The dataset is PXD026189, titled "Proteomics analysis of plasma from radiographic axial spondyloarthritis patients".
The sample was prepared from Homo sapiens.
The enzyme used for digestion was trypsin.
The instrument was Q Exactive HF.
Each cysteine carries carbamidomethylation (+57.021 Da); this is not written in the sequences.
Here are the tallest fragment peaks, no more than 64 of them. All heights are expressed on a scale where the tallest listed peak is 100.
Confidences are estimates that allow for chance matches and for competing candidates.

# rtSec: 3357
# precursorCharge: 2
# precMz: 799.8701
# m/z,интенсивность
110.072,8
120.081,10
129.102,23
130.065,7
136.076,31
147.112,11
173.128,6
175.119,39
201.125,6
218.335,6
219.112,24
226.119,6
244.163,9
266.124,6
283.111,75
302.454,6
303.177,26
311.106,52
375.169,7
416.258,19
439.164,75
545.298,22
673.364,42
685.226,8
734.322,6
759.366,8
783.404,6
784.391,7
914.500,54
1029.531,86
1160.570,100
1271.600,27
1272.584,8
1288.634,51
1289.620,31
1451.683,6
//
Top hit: M[Oxidation]YQMDIQQELQR - 99%
Elemental formula: C66H107N19O23S2 | Share of listed intensity explained: 80% | Bond coverage: 10 of 11 | Protein match: Apolipoprotein B-100 (APOB, P04114) | Location: 2523-2534 | Residues whose order the peaks leave open: I6-Q7
Labelled peaks: y9 (1160.57), y8 (1029.53), a2 (283.11), b3 (439.16), y7 (914.50), b2 (311.11), y10 (1288.63), y5 (673.36), y1 (175.12), imm(Y) (136.08), y10-NH3 (1271.60), y2 (303.18), y4 (545.30), y3 (416.26), b5 (685.23), y6-NH3 (784.39), y6-H2O (783.40), y11 (1451.68)